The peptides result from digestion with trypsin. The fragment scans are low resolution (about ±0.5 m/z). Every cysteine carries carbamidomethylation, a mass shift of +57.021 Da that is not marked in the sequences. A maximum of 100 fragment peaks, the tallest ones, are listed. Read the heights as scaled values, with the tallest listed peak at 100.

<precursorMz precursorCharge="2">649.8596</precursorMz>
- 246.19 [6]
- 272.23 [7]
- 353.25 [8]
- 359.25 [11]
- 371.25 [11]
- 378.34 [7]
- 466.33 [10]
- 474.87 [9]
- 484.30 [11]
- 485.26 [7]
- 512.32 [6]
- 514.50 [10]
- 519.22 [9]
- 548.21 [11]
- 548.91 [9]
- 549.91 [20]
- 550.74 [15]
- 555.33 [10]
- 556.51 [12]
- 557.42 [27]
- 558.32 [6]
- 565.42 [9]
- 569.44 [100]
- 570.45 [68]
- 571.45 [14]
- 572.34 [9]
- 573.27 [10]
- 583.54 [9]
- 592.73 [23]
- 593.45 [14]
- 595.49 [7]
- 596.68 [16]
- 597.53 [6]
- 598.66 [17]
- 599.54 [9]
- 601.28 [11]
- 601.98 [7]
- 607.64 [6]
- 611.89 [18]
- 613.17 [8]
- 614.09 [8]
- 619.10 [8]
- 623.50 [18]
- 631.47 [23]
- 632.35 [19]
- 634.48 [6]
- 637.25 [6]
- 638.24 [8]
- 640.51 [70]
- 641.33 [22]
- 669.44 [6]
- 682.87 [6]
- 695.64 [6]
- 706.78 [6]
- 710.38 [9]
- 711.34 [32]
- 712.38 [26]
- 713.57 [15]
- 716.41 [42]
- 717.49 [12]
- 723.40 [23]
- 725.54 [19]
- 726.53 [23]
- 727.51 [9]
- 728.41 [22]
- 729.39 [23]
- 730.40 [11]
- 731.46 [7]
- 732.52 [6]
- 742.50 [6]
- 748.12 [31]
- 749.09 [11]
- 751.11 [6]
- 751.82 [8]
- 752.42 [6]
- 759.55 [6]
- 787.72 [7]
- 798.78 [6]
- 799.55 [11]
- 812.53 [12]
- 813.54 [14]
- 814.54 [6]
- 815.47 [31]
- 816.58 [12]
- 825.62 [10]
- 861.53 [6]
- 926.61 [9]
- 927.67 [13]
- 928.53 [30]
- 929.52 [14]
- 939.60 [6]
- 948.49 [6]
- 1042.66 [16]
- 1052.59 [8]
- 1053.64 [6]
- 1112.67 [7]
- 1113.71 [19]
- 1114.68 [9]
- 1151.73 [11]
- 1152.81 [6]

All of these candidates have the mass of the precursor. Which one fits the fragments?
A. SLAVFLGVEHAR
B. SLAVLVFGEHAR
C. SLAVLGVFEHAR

The answer is SLAVLVFGEHAR, option B.

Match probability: 0.99
Assigned peaks: [(246.19, "y2"), (512.32, "y4"), (569.44, "y5"), (716.41, "y6"), (815.47, "y7"), (928.53, "y8"), (514.50, "y9++"), (549.91, "y10++"), (272.23, "b3"), (371.25, "b4"), (484.30, "b5"), (583.54, "b6"), (353.25, "b4-H2O"), (466.33, "b5-H2O"), (565.42, "b6-H2O"), (759.55, "a8"), (640.51, "precursor-H2O++"), (717.49, "y6 M+1"), (816.58, "y7 M+1"), (929.52, "y8 M+1")]